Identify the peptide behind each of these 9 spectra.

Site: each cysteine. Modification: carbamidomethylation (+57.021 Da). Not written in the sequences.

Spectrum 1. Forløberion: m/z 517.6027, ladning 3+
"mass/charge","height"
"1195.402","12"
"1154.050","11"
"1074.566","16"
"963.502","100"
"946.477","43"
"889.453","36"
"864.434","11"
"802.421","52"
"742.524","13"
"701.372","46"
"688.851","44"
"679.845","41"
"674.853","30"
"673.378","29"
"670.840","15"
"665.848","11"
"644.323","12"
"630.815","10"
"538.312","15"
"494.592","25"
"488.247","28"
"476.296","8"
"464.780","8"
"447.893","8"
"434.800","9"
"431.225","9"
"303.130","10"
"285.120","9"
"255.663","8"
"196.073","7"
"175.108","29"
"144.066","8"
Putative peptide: VPRGQYTSGKGSSAVG
Posterior probability: 90%
Theoretical neutral mass: 1549.7849 Da | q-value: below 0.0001 | Residues whose order the peaks leave open: V1-Q5, G11-A14, V15-G16
Ion assignments: 802.421 [b7+], 701.372 [b6+], 688.851 [b14++], 946.477 [b9+], 679.845 [b14-H2O++], 889.453 [b8+], 175.108 [y2+], 673.378 [a6+], 1074.566 [b10+], 538.312 [b5+], 644.323 [b13-H2O++], 303.130 [int. GSSA]

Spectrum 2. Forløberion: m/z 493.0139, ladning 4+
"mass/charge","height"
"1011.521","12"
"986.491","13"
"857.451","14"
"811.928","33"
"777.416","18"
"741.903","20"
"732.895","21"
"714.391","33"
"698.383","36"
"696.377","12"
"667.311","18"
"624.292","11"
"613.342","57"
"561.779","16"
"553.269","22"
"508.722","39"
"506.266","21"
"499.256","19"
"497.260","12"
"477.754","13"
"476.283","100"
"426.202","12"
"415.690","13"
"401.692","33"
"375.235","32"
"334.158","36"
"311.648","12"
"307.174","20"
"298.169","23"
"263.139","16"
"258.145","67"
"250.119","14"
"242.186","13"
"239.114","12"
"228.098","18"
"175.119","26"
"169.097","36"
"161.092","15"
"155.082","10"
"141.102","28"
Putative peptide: IKADKADKAAASGPASASAPAA
Posterior probability: 90%
Theoretical neutral mass: 1968.0276 Da | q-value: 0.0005 | Residues whose order the peaks leave open: I1-K2, A3-A15, S18-A19
Ion assignments: 258.145 [y3+], 698.383 [b15++], 811.928 [b18-H2O++], 732.895 [b16-H2O++], 741.903 [b16++], 777.416 [b17++], 161.092 [y2+], 242.186 [b2+]

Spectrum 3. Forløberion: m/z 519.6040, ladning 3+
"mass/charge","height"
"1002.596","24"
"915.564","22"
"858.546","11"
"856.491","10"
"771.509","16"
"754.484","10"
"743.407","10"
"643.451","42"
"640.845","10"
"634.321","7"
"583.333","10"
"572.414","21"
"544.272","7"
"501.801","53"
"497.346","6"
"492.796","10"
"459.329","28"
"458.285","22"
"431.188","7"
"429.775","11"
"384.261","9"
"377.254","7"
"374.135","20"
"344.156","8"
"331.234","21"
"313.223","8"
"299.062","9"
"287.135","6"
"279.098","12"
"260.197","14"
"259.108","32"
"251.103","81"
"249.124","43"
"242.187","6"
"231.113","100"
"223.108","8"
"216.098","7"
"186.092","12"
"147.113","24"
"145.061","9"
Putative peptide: EFDYSGSQAIKALK
Posterior probability: 99%
Theoretical neutral mass: 1555.7882 Da | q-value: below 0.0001 | Residues whose order the peaks leave open: E1-F2
Ion assignments: 251.103 [int. YS], 501.801 [y10++], 249.124 [a2+], 643.451 [y6+], 259.108 [b2-H2O+], 459.329 [y4+], 147.113 [y1+], 1002.596 [y10+], 915.564 [y9+], 458.285 [y9++], 331.234 [y3+], 572.414 [y5+], 374.135 [b3-H2O+], 771.509 [y7+], 260.197 [y2+], 279.098 [int. DY], 429.775 [y8++], 858.546 [y8+], 754.484 [y7-NH3+], 583.333 [y11++], 492.796 [y10-H2O++], 640.845 [y12++], 145.061 [int. SG], 384.261 [int. AIKA], 313.223 [y3-H2O+], 223.108 [int. YS-CO], 344.156 [int. GSQA], 216.098 [int. SQ], 287.135 [int. SQA], 242.187 [y2-H2O+]

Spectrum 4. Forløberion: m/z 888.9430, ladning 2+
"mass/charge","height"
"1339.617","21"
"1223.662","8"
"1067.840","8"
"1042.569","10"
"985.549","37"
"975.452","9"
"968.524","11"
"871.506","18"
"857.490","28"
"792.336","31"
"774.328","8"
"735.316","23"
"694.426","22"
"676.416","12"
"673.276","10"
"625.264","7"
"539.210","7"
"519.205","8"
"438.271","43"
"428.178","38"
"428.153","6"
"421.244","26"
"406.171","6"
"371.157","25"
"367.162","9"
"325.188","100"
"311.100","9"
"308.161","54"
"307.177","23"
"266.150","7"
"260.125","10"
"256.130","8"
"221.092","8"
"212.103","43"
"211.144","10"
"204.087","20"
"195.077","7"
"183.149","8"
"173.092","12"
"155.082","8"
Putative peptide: NPLLKQYQGPTGDSSAT
Posterior probability: 90%
Theoretical neutral mass: 1775.8690 Da | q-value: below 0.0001 | Residues whose order the peaks leave open: N1-P2, K5-Q6, P10-T17
Ion assignments: 325.188 [b3+], 308.161 [b3-NH3+], 212.103 [b2+], 438.271 [b4+], 985.549 [b8+], 792.336 [y9+], 857.490 [b7+], 421.244 [b4-NH3+], 371.157 [int. PTGD], 735.316 [y8+], 307.177 [b3-H2O+], 694.426 [b6+], 1339.617 [y13+], 676.416 [b6-H2O+], 173.092 [y2-H2O+], 968.524 [b8-NH3+], 260.125 [y3-H2O+], 1042.569 [b9+], 211.144 [int. PL], 519.205 [y6-H2O+], 256.130 [int. GPT], 155.082 [int. GP], 183.149 [int. PL-CO], 774.328 [y9-H2O+], 195.077 [b2-NH3+]

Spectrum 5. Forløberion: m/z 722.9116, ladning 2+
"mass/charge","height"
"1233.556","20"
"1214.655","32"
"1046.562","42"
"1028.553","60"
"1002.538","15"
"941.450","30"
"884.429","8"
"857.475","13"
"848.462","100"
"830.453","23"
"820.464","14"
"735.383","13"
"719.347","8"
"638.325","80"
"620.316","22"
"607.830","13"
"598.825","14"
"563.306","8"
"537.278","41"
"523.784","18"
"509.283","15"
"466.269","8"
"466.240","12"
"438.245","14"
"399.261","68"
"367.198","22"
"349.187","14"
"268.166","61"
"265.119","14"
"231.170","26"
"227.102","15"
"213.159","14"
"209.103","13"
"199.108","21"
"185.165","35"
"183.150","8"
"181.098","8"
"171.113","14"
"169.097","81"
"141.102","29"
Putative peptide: LSQHATPLPTPAVL
Posterior probability: 99%
Theoretical neutral mass: 1443.8086 Da | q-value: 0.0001 | Residues whose order the peaks leave open: L1-H4, P9-T10, P11-A12, V13-L14
Ion assignments: 848.462 [b8+], 169.097 [int. PA], 638.325 [b6+], 399.261 [y4+], 268.166 [int. PAV], 1028.553 [b10-H2O+], 1046.562 [b10+], 537.278 [b5+], 1214.655 [b12+], 141.102 [int. PA-CO], 231.170 [y2+], 830.453 [b8-H2O+], 367.198 [int. PTPA], 620.316 [b6-H2O+], 199.108 [int. TP], 523.784 [b10++], 509.283 [a5+], 171.113 [int. AV], 438.245 [a4+], 213.159 [y2-H2O+], 598.825 [b12-H2O++], 820.464 [a8+], 607.830 [b12++], 735.383 [b7+], 209.103 [int. HA], 466.240 [b4+], 181.098 [int. TP-H2O], 563.306 [b11-H2O++], 466.269 [int. PTPAV]

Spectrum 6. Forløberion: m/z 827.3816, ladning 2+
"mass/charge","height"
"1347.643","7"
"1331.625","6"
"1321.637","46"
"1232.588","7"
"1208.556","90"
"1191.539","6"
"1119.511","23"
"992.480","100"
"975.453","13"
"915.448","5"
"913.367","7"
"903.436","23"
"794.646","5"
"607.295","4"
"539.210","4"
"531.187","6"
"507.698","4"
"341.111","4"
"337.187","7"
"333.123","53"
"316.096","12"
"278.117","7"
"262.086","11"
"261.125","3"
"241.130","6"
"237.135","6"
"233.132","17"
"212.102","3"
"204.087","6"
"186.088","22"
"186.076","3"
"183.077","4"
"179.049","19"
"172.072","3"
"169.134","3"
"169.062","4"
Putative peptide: ANM(ox)ISEPRISYGNDA
Posterior probability: 90%
Theoretical neutral mass: 1652.7464 Da | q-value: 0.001 | Residues whose order the peaks leave open: A1-N2, S5-E6, P7-S10, Y11-A15
Ion assignments: 992.480 [y9+], 1208.556 [y11+], 333.123 [b3+], 1321.637 [y12+], 186.088 [b2+], 233.132 [int. M(ox)I-CO], 975.453 [y9-NH3+], 316.096 [b3-NH3+], 262.086 [int. NM(ox)], 1191.539 [y11-NH3+], 539.210 [y5+], 169.062 [b2-NH3+], 172.072 [int. GN], 261.125 [int. M(ox)I]

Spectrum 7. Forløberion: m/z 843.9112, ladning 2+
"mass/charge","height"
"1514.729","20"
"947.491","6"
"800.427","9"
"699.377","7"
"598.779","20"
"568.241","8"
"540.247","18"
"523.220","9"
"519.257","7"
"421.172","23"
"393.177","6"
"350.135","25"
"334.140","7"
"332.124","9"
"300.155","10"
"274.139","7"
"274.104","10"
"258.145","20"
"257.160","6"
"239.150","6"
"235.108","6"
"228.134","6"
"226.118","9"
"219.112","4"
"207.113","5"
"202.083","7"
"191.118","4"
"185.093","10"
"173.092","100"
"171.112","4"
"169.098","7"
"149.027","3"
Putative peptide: FSDAFFNSAVQKATPG
Posterior probability: 90%
Theoretical neutral mass: 1685.8049 Da | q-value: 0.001 | Residues whose order the peaks leave open: F1-S2, F6-A13, P15-G16
Ion assignments: 173.092 [y2+], 350.135 [b3+], 421.172 [b4+], 1514.729 [b14+], 258.145 [int. SAV], 540.247 [a5+], 274.104 [int. SDA], 332.124 [b3-H2O+], 568.241 [b5+], 334.140 [int. DAF], 274.139 [y3+], 202.083 [int. NS], 235.108 [b2+], 228.134 [int. VQ], 393.177 [a4+], 257.160 [int. QK], 207.113 [a2+], 219.112 [int. AF], 191.118 [int. AF-CO], 171.112 [int. AV]

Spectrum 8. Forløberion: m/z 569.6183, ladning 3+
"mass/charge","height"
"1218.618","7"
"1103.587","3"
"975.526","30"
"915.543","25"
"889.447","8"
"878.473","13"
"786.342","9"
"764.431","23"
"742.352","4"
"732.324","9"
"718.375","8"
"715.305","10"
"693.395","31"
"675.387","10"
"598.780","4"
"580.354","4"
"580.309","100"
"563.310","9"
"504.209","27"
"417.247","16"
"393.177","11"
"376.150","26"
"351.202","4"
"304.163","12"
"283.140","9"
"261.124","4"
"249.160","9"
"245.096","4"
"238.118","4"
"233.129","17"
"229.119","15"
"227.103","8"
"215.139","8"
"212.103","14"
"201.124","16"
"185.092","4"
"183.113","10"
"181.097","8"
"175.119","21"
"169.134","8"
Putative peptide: IDPYDQPNAIYIER
Posterior probability: 99%
Theoretical neutral mass: 1705.8312 Da | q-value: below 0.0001 | Residues whose order the peaks leave open: I1-D2, P3-Y4
Ion assignments: 580.309 [y4+], 693.395 [y5+], 975.526 [y8+], 504.209 [int. PYDQ], 376.150 [int. DPY], 764.431 [y6+], 175.119 [y1+], 233.129 [int. PY-CO], 417.247 [y3+], 201.124 [a2+], 229.119 [b2+], 212.103 [int. PN], 878.473 [y7+], 304.163 [y2+], 715.305 [int. PYDQPN], 675.387 [y5-H2O+], 283.140 [int. PNA], 732.324 [b6+], 1218.618 [y10+], 261.124 [int. PY], 1103.587 [y9+]

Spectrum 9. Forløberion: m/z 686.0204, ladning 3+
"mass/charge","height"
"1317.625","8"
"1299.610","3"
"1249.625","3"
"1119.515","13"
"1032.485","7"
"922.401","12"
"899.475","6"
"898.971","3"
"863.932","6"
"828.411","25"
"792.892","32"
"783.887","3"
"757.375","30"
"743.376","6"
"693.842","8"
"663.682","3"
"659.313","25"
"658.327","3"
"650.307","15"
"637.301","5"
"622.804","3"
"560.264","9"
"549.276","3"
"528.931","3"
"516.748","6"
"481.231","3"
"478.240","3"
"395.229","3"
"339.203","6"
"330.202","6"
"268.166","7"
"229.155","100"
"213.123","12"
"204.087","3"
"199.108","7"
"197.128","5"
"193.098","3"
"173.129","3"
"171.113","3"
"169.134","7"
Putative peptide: TPAHAATSSHASPTPVAAATPL
Posterior probability: 99%
Theoretical neutral mass: 2055.0385 Da | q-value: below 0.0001 | Residues whose order the peaks leave open: T1-P2, A3-A5, T7-H10, P13-T14, P15-V16, P21-L22
Ion assignments: 229.155 [y2+], 792.892 [b17++], 757.375 [b16++], 828.411 [b18++], 659.313 [b14++], 650.307 [b14-H2O++], 1119.515 [b12+], 560.264 [b12++], 1317.625 [b14+], 268.166 [int. PVA], 169.134 [int. PV-CO], 1032.485 [b11+], 199.108 [b2+], 330.202 [y3+], 339.203 [int. PVAA], 863.932 [b19++], 516.748 [b11++], 197.128 [int. PV], 171.113 [a2+], 1299.610 [b14-H2O+], 481.231 [b10++], 549.276 [b6+], 783.887 [b17-H2O++], 478.240 [b5+], 395.229 [int. PTPV]

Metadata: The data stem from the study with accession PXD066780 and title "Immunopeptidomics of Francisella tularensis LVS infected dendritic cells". The analysis was done without digesting the sample with a protease. Recorded on Q Exactive.